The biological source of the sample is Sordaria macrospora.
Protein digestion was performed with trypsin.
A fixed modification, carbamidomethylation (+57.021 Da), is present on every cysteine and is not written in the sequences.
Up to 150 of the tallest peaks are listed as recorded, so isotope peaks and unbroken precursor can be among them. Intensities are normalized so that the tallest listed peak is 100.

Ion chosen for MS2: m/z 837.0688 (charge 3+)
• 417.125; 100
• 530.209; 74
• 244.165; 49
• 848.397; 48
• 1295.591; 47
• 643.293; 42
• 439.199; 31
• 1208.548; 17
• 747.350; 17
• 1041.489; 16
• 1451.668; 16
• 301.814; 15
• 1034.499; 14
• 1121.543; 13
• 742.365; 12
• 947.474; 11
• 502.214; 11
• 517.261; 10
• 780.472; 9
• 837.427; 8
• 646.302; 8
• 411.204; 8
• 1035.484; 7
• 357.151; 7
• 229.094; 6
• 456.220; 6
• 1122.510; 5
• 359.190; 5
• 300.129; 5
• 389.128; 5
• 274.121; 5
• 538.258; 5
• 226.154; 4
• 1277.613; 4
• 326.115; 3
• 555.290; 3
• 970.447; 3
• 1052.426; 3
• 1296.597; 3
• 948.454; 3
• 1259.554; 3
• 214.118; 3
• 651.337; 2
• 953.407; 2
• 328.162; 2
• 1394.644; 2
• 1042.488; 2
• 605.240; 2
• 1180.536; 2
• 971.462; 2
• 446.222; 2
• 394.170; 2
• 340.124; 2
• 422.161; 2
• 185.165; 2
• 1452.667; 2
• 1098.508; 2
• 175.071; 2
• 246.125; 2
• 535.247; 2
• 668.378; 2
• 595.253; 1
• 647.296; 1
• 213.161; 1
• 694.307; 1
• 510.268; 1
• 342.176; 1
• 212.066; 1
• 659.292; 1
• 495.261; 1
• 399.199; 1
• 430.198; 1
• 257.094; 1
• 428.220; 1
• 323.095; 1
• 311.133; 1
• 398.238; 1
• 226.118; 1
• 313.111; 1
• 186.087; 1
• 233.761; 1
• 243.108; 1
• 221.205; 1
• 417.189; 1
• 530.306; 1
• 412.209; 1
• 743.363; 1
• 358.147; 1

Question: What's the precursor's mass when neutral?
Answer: Applying (m/z − 1.00728) × 3 yields 2508.185 Da.

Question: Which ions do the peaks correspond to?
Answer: 244.17 y2, 359.19 y3, 446.22 y4, 517.26 y5, 646.30 y6, 747.35 y7, 848.40 y8, 947.47 y9, 1034.50 y10, 1121.54 y11, 1208.55 y12, 1295.59 y13, 1394.64 y14, 1451.67 y15, 274.12 b2, 226.15 y2-H2O, 428.22 y4-H2O, 970.45 b8-NH3, 1041.49 b9-NH3, 1098.51 b10-NH3, 246.13 a2, 175.07 SS internal, 185.17 LV-CO internal, 186.09 NA internal, 213.16 LV internal, 214.12 VN internal, 229.09 NN internal, 243.11 NAG internal, 300.13 NNA internal, 328.16 VNN internal, 342.18 NAGV internal, 357.15 NNAG internal, 399.20 VNNA internal, 1042.49 b9-NH3 isotope, 1296.60 y13 isotope, 1452.67 y15 isotope

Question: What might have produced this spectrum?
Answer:
* CLCILVNNAGVSSSSVTTEASDPK (almost certain, 99%)

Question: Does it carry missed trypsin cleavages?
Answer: No missed sites.

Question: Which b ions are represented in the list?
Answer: b2.

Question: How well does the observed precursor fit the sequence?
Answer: Calc. m/z 837.0685, error +0.4 ppm.